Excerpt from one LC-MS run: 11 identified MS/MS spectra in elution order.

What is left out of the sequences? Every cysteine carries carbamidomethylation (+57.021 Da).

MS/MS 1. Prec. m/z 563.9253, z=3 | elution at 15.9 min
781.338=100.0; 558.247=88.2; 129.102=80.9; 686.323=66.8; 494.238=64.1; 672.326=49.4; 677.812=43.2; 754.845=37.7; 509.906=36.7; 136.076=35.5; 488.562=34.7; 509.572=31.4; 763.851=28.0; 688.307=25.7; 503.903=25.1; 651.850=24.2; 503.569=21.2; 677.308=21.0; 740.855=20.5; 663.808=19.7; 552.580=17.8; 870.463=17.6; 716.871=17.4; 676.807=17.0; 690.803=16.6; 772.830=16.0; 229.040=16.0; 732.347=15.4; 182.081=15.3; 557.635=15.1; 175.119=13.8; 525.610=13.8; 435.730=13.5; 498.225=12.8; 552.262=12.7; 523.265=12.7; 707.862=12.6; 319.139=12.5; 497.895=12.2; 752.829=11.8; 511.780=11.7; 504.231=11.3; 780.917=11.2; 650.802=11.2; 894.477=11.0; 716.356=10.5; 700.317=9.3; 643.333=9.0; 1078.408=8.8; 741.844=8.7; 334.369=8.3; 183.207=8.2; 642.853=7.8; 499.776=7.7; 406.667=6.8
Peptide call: KGEAQRCPRCGAHY (highly likely)
Mods: only the fixed ones
Matched intensity: 38%
What each peak is:
| m/z | ion |
|---|---|
| 136.076 | imm Y |
| 182.081 | y(1) |
| 319.139 | y(2) |
| 558.247 | precursor-NH3+++ |
| 650.802 | b(11)++ |
| 677.308 | b(12)-H2O++ |
| 677.812 | b(12)-NH3++ |
| 686.323 | b(12)++ |
| 688.307 | y(11)++ |
| 752.829 | y(12)++ |
| 754.845 | b(13)++ |
| 772.830 | y(13)-NH3++ |
| 781.338 | y(13)++ |

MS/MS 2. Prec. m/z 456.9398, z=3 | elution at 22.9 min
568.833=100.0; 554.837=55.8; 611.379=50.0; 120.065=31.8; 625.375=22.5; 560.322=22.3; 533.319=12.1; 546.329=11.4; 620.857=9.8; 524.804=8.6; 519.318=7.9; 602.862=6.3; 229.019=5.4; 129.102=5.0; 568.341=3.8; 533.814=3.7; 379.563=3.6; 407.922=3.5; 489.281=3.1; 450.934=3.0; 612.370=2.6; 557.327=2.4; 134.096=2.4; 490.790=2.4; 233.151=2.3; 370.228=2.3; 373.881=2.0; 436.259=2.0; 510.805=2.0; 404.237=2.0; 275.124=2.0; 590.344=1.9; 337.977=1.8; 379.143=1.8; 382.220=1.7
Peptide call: KQGPRTRVAAAIT (highly likely)
Mods: none
Matched intensity: 56%
What each peak is:
| m/z | ion |
|---|---|
| 120.065 | y(1) |
| 233.151 | y(2) |
| 450.934 | precursor-H2O+++ |
| 489.281 | b(9)-NH3++ |
| 519.318 | y(10)-H2O++ |
| 524.804 | b(10)-NH3++ |
| 533.319 | b(10)++ |
| 560.322 | b(11)-NH3++ |
| 568.833 | b(11)++ |
| 620.857 | y(12)++ |
| 625.375 | b(12)++ |

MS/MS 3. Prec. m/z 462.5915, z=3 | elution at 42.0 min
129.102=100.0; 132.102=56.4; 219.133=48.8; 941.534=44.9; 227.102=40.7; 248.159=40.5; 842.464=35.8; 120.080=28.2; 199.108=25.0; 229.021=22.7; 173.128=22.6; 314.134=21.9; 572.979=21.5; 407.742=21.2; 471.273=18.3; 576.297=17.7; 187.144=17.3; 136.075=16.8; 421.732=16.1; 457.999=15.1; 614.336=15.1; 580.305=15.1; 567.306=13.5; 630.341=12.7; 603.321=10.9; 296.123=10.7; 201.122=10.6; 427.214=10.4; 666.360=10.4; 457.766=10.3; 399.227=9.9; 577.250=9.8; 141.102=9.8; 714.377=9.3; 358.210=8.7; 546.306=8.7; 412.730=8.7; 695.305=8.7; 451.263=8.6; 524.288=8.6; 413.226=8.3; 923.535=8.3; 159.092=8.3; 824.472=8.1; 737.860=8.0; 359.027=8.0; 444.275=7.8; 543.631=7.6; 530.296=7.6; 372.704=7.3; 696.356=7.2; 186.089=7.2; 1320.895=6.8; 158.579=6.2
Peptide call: KVKDQGSVVPESL (highly likely)
Mods: none
Matched intensity: 32%
What each peak is:
| m/z | ion |
|---|---|
| 132.102 | y(1) |
| 201.122 | y(2)-H2O |
| 219.133 | y(2) |
| 296.123 | int. PES-H2O |
| 314.134 | int. PES |
| 412.730 | b(8)-H2O++ |
| 413.226 | b(8)-NH3++ |
| 421.732 | b(8)++ |
| 427.214 | y(4)-H2O |
| 471.273 | b(9)++ |
| 824.472 | b(8)-H2O |
| 842.464 | b(8) |
| 923.535 | b(9)-H2O |
| 941.534 | b(9) |

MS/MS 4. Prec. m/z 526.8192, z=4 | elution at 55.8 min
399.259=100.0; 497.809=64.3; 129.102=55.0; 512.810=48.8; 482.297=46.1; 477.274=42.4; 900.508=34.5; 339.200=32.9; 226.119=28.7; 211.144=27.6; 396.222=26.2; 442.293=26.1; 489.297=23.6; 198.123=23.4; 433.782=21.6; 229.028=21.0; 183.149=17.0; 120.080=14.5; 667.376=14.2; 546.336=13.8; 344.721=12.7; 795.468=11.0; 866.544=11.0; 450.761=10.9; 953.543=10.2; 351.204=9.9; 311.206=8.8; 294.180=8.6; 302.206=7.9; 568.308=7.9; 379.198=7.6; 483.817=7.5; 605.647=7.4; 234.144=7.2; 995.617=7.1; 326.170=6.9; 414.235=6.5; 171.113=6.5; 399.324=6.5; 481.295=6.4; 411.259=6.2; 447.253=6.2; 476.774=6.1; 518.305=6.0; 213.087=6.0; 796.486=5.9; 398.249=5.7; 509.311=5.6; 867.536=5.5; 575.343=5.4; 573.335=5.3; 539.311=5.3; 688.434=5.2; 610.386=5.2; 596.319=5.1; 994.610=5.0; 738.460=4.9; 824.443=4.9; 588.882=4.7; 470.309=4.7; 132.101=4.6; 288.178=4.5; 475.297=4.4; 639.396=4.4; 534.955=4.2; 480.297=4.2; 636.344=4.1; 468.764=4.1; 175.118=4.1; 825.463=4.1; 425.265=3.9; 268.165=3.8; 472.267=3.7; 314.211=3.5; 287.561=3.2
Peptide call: KQLRLINQPLPDLKNVKS (highly likely)
Mods: none
Matched intensity: 32%
What each peak is:
| m/z | ion |
|---|---|
| 120.080 | b(2)-H2O++ |
| 234.144 | y(2) |
| 288.178 | y(5)++ |
| 326.170 | int. LPD |
| 339.200 | int. QPL |
| 344.721 | y(6)++ |
| 398.249 | int. QLR |
| 425.265 | b(7)-NH3++ |
| 433.782 | b(7)++ |
| 447.253 | y(4) |
| 450.761 | y(8)++ |
| 470.309 | int. KNVK |
| 489.297 | b(8)-NH3++ |
| 497.809 | b(8)++ |
| 509.311 | b(4)-NH3 |
| 546.336 | b(9)++ |
| 568.308 | int. PDLKN |
| 575.343 | y(5) |
| 667.376 | int. PDLKNV |
| 688.434 | y(6) |
| 866.544 | b(7) |
| 900.508 | y(8) |
| 994.610 | b(8) |

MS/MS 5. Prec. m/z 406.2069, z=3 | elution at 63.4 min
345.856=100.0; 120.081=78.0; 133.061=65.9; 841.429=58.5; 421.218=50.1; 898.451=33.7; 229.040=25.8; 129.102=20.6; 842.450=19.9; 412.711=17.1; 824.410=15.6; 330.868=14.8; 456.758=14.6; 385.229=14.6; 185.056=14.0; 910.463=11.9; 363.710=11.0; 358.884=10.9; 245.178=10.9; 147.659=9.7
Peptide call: KRFFFDVGSN (highly likely)
Mods: none
Matched intensity: 50%
What each peak is:
| m/z | ion |
|---|---|
| 120.081 | imm F |
| 133.061 | y(1) |
| 363.710 | b(5)++ |
| 412.711 | b(6)-NH3++ |
| 421.218 | b(6)++ |
| 824.410 | b(6)-NH3 |
| 841.429 | b(6) |

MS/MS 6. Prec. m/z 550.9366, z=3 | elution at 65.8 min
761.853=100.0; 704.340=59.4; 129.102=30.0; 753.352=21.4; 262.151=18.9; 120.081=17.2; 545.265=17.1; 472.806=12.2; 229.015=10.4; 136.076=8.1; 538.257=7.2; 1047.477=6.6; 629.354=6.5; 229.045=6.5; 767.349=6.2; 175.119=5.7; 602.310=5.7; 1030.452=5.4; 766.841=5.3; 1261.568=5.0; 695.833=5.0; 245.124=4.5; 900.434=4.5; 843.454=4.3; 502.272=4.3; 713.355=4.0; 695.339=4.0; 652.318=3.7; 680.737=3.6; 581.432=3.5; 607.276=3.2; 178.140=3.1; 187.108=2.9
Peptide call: KDGFRFFTNFESR (almost certain)
Mods: none
Matched intensity: 71%
What each peak is:
| m/z | ion |
|---|---|
| 120.081 | imm F |
| 175.119 | y(1) |
| 245.124 | y(2)-NH3 |
| 262.151 | y(2) |
| 538.257 | y(4) |
| 545.265 | precursor-NH3+++ |
| 602.310 | y(9)++ |
| 652.318 | y(5) |
| 695.339 | b(11)++ |
| 695.833 | y(11)-NH3++ |
| 704.340 | y(11)++ |
| 753.352 | y(6) |
| 761.853 | y(12)++ |
| 900.434 | y(7) |
| 1030.452 | y(8)-NH3 |
| 1047.477 | y(8) |

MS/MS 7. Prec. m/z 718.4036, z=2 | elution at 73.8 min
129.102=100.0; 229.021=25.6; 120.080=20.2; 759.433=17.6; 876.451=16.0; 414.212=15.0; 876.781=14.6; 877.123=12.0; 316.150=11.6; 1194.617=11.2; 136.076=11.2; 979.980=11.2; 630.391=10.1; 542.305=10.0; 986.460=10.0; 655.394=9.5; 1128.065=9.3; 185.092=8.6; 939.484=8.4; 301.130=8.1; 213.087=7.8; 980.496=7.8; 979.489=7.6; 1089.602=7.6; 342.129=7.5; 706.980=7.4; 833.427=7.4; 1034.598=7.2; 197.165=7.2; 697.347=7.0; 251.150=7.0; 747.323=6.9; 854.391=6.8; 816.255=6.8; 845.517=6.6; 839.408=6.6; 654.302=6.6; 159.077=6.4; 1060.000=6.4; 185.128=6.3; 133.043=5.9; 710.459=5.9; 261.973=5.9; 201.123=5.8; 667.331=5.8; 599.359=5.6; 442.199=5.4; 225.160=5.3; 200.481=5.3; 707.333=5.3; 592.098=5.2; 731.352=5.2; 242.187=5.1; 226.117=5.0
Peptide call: KITLFLEEDKSL (highly likely)
Mods: none
Matched intensity: 12%
What each peak is:
| m/z | ion |
|---|---|
| 120.080 | imm F |
| 201.123 | y(2)-H2O |
| 225.160 | b(2)-NH3 |
| 242.187 | b(2) |
| 833.427 | y(7) |
| 845.517 | b(7) |
| 980.496 | y(8) |
| 1194.617 | y(10) |

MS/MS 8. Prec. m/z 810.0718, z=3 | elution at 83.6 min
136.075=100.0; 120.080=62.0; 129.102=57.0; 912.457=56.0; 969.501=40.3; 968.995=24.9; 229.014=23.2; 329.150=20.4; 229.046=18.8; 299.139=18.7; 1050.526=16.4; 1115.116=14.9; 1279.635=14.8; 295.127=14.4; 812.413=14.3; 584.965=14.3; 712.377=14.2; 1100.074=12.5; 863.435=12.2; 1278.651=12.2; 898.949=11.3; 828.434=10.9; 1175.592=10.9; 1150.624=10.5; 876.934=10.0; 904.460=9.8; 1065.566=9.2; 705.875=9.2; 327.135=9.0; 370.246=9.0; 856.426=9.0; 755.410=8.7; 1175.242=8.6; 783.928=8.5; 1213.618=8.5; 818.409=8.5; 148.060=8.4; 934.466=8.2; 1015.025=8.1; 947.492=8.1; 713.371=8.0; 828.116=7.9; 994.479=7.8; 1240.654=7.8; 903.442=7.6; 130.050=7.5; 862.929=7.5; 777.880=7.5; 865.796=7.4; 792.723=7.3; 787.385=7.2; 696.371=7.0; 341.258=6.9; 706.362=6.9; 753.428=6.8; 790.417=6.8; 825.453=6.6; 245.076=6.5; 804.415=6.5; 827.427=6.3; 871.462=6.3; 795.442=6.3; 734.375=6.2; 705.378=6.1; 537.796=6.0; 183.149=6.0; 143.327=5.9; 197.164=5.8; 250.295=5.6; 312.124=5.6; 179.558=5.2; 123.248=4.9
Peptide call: KGPAPRETKDTDIVDEAIYYF (highly likely)
Mods: none
Matched intensity: 39%
What each peak is:
| m/z | ion |
|---|---|
| 120.080 | imm F |
| 136.075 | imm Y |
| 329.150 | y(2) |
| 696.371 | b(13)-H2O++ |
| 812.413 | b(15)++ |
| 876.934 | b(16)++ |
| 903.442 | b(17)-H2O++ |
| 912.457 | b(17)++ |
| 968.995 | b(18)++ |
| 969.501 | b(18)++ M+1 |
| 1050.526 | b(19)++ |
| 1278.651 | b(12)-H2O |

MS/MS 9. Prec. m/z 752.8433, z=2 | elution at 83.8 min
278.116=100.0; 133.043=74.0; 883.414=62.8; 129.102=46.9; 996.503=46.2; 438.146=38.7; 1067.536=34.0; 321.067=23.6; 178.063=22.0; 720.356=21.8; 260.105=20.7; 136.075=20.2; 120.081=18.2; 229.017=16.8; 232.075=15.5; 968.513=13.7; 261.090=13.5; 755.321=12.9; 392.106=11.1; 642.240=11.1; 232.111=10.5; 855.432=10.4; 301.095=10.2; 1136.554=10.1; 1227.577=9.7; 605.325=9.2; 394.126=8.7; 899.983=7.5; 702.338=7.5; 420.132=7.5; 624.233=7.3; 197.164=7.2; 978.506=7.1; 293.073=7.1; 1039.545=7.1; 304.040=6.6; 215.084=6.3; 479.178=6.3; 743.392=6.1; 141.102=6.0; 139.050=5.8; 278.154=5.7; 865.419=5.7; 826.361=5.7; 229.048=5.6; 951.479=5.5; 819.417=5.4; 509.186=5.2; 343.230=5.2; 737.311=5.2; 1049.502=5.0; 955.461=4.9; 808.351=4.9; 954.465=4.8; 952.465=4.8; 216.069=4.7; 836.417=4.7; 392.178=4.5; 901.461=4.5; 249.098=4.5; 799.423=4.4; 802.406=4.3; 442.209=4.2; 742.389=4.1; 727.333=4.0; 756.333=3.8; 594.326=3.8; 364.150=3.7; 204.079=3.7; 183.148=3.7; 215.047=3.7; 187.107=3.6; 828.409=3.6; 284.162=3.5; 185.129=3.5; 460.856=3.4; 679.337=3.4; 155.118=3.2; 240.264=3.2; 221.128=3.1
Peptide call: KITFDDYIACCV (almost certain)
Mods: only the fixed ones
Matched intensity: 62%
What each peak is:
| m/z | ion |
|---|---|
| 120.081 | imm F |
| 133.043 | imm C(cam) |
| 136.075 | imm Y |
| 185.129 | int. IA |
| 204.079 | int. AC-CO |
| 232.075 | int. AC |
| 260.105 | y(2)-H2O |
| 278.116 | y(2) |
| 293.073 | int. CC-CO |
| 321.067 | int. CC |
| 343.230 | b(3) |
| 364.150 | int. TFD |
| 392.106 | int. ACC |
| 392.178 | int. DYI |
| 394.126 | int. DDY |
| 420.132 | y(3)-H2O |
| 438.146 | y(3) |
| 442.209 | b(7)++ |
| 479.178 | int. TFDD |
| 509.186 | y(4) |
| 605.325 | b(5) |
| 702.338 | b(6)-H2O |
| 720.356 | b(6) |
| 865.419 | b(7)-H2O |
| 883.414 | b(7) |
| 978.506 | b(8)-H2O |
| 996.503 | b(8) |
| 1039.545 | a(9) |
| 1067.536 | b(9) |
| 1227.577 | b(10) |

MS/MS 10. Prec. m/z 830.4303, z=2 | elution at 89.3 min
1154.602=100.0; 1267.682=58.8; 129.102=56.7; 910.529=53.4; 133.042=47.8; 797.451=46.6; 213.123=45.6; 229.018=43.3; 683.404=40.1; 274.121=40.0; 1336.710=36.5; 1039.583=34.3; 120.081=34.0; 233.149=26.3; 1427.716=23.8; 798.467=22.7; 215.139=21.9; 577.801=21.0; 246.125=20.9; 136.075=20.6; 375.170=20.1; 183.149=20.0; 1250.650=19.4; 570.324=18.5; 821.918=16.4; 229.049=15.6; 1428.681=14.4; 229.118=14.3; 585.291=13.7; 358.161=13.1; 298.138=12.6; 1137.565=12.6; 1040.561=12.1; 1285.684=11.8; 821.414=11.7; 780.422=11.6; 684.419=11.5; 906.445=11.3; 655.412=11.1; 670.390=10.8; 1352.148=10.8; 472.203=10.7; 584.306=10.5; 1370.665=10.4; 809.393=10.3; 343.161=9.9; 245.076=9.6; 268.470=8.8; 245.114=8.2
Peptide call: KVVNEINIEDLCLT (almost certain)
Mods: only the fixed ones
Matched intensity: 61%
What each peak is:
| m/z | ion |
|---|---|
| 133.042 | imm C(cam) |
| 215.139 | y(2)-H2O |
| 229.118 | int. DL |
| 233.149 | y(2) |
| 245.076 | int. ED |
| 246.125 | int. LC-CO |
| 274.121 | int. LC |
| 343.161 | int. VNE |
| 358.161 | int. IED |
| 375.170 | y(3)-H2O |
| 472.203 | int. NIED |
| 570.324 | b(5) |
| 577.801 | b(10)++ |
| 655.412 | a(6) |
| 683.404 | b(6) |
| 780.422 | b(7)-NH3 |
| 797.451 | b(7) |
| 821.414 | precursor-H2O++ |
| 821.918 | precursor-NH3++ |
| 910.529 | b(8) |
| 1039.583 | b(9) |
| 1137.565 | b(10)-NH3 |
| 1154.602 | b(10) |
| 1250.650 | b(11)-NH3 |
| 1267.682 | b(11) |
| 1427.716 | b(12) |

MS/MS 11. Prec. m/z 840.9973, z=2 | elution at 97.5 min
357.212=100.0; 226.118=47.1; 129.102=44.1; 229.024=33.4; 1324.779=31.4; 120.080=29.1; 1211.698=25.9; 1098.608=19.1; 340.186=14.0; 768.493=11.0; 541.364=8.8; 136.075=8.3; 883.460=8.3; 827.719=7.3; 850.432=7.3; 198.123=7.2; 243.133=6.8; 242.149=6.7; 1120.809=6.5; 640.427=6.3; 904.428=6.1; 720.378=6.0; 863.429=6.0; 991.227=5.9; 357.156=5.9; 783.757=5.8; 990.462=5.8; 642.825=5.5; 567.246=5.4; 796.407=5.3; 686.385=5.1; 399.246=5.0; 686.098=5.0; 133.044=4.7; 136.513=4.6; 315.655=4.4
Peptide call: KVTLVVGASQDIIPQL (highly likely)
Mods: none
Matched intensity: 55%
What each peak is:
| m/z | ion |
|---|---|
| 198.123 | int. PQ-CO |
| 226.118 | int. PQ |
| 242.149 | y(2)-H2O |
| 243.133 | y(2)-NH3 |
| 340.186 | y(3)-NH3 |
| 357.212 | y(3) |
| 541.364 | b(5) |
| 640.427 | b(6) |
| 768.493 | b(8) |
| 1098.608 | b(11) |
| 1211.698 | b(12) |
| 1324.779 | b(13) |

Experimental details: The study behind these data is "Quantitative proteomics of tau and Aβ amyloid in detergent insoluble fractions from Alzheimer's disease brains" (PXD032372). This one is from Homo sapiens. The sample: material: frontal cortex; clinical group: Alzheimer's disease. The proteins were cleaved with Lys-N. For these measurements the instrument was Orbitrap Eclipse and fragmentation was done by HCD.